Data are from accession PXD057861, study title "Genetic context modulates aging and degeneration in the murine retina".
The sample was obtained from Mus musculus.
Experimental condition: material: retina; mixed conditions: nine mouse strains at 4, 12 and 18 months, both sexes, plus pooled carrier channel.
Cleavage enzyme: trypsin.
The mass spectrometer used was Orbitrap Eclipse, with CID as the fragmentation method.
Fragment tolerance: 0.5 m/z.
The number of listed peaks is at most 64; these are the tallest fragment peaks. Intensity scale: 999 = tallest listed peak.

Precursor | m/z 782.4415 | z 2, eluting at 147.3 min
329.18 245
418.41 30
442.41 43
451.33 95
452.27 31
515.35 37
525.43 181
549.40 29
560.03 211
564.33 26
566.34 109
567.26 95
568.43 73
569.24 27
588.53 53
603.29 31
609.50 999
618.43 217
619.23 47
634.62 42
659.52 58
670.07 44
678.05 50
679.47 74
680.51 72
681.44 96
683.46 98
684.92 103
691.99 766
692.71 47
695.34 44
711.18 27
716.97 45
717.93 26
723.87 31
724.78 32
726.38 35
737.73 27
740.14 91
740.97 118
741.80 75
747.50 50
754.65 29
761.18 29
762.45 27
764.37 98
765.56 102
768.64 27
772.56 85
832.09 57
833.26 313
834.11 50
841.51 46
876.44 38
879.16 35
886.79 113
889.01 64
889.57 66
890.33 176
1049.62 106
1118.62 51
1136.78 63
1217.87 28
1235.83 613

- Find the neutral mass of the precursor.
  Applying (m/z − 1.00728) × 2 yields 1562.868 Da.

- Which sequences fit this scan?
  (+304.21)-LGLALNYSVFY (prob. 99%)

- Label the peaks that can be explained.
  y2 = 329.18, b1 = 418.41, y4 = 515.35, b3 = 588.53, b4 = 659.52, b5 = 772.56, b7 = 1049.62, b8-H2O = 1118.62, b8 = 1136.78, b9 = 1235.83

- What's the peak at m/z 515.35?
  The annotation at m/z 515.35 is y4, which stands for the last 4 residues (SVFY), charge 1+.